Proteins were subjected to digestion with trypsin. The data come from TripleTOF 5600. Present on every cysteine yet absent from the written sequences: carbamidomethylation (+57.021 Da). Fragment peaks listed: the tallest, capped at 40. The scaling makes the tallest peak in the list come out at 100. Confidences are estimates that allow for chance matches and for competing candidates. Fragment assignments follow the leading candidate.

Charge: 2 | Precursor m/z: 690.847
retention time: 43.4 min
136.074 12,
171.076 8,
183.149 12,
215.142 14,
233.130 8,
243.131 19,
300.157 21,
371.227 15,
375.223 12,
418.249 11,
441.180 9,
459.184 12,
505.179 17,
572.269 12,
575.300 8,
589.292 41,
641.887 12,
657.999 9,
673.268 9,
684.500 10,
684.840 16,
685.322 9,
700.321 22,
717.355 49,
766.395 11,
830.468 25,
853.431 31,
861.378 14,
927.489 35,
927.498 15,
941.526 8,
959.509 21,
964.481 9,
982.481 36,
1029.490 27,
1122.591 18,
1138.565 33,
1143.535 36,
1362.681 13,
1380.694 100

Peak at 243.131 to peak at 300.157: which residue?
The gap equals 57.026 and corresponds to glycine (G), which has a residue mass of 57.021.

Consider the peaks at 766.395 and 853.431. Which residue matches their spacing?
Difference 87.036, in line with serine (S) (residue mass 87.032).

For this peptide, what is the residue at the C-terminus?
Lysine, written K.

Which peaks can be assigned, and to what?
{"375.22": "y3 +DIK", "766.40": "y6 +YDI", "853.43": "y7 +S", "982.48": "y8 +E", "1138.57": "y10 +GV", "243.13": "b2 +LE", "300.16": "b3 +G", "964.48": "y8-18", "215.14": "a2", "1380.69": "p", "136.07": "imm(Y)"}

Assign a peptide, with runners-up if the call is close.
  LEGVESYDIDIK (confidence 99%)

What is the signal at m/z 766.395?
It is y6 at m/z 766.395: the last 6 residues (YDIDIK), charge 1+.